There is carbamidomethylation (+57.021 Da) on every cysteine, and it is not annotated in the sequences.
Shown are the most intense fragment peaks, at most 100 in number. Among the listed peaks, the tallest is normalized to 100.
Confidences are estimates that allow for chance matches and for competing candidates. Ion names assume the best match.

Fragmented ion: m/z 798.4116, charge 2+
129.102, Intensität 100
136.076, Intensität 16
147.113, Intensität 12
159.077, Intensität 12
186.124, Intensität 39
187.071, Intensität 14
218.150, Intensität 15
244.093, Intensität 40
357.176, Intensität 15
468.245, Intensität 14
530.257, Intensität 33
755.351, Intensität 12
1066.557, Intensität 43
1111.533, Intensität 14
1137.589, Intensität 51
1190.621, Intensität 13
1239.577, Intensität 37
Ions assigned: 147.113 is y1, 218.150 is y2, 468.245 is y4, 1066.557 is y9, 1137.589 is y10, 187.071 is b2, 530.257 is b6, 129.102 is y1-H2O, 1111.533 is b11-NH3, 159.077 is a2, 186.124 is int GK, 136.076 is Y immonium
Possible identities:
1. DASGKAWDLALSYAK | strong
Modified residues: none; Mass error: +6.0 ppm; Intensity explained: 76%; Backbone bonds with an ion: 6 of 14; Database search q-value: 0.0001; Order taken from the database: D1-A2, S3-K5, W7-L11, S12-Y13

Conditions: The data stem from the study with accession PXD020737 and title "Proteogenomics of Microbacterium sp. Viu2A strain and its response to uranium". The sample was sourced from Microbacterium sp. Conditions of this sample: strain: Viu2A. The peptides result from digestion with trypsin. These spectra were measured on Q Exactive HF.